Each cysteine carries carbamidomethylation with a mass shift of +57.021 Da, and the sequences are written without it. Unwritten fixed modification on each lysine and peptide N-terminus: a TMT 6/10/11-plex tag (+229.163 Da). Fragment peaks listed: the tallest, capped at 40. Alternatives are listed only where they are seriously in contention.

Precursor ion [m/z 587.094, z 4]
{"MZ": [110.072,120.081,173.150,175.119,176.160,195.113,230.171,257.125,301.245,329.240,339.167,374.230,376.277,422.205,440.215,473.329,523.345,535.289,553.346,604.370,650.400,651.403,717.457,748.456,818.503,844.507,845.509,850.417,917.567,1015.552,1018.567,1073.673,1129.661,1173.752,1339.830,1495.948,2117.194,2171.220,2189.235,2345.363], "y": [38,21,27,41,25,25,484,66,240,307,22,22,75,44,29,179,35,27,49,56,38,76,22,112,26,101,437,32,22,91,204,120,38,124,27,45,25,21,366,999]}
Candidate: TEFAGDKFKEEK (60%); alternatively another sequence or form (40%)
Neutral mass: 2344.347 Da
Peak identities:
imm F: 120.081
intact tag: 230.171
y(1): 376.277
b(6): 850.417
y(6): 1495.948
prec: 2345.363

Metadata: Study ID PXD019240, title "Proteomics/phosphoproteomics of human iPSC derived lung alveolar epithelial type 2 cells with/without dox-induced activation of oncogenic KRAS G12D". The sample originates from Homo sapiens. Sample conditions: strain: iPSC line with NKX2-1 GFP and SFTPC tdTomato reporters; material: iPSC-derived alveolar epithelial type 2 cells; genotype: doxycycline-inducible KRAS G12D in AAVS1; extract: whole proteome; tmt mix: doxycycline vs vehicle. Proteolytic enzyme: trypsin. The mass spectrometer used for acquisition was Q Exactive HF-X. Peaks come from MaxQuant's processed lists, in which most multiply charged fragments are given as 1+.